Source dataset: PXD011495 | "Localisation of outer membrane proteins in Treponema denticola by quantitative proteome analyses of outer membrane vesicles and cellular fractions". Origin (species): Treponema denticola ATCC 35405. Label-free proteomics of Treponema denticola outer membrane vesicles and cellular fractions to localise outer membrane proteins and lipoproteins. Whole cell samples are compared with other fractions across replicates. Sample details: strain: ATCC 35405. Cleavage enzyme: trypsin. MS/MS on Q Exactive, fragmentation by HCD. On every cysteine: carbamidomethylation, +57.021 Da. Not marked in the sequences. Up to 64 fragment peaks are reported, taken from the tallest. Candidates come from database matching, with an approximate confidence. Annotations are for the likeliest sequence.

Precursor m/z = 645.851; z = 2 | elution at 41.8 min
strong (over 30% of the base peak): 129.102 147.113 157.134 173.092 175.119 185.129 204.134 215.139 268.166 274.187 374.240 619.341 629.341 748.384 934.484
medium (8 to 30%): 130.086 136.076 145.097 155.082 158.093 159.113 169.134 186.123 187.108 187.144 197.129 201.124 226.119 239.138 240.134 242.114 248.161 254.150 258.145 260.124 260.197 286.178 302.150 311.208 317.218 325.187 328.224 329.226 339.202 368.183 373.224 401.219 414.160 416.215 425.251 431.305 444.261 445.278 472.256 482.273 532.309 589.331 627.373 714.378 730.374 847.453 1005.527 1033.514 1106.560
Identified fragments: 129.102 is y1-H2O+, 130.086 is y1-NH3+, 145.097 is internal AT-CO, 147.113 is y1+, 155.082 is internal AT-H2O, 157.134 is a2+, 173.092 is internal AT, 185.129 is b2+, 186.123 is y2-H2O+, 187.108 is y2-NH3+, 204.134 is y2+, 240.134 is internal ASV-H2O, 242.114 is internal TAS-H2O, 258.145 is internal ASV, 260.124 is internal TAS, 268.166 is b3-H2O+, 286.178 is b3+, 317.218 is y3+, 339.202 is b4-H2O+, 374.240 is y4+, 445.278 is y5+, 532.309 is y6+, 619.341 is y7+, 730.374 is y8-H2O+, 748.384 is y8+, 847.453 is y9+, 934.484 is y10+, 1005.527 is y11+, 1106.560 is y12+
Top hit: LATASVESSAGIGK (99%)
Formula: C54H95N15O21 | Theoretical neutral mass: 1289.6827 Da | Matched intensity: 59% | Bonds covered: 12 of 13 | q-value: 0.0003 | Protein match: Methyl-accepting chemotaxis domain protein (TDE_0169, Q73RC1) | Position in protein: 478-491 | Species: Treponema denticola | Precursor neutral mass: 1289.687 Da | Residues whose order the peaks leave open: L1-A2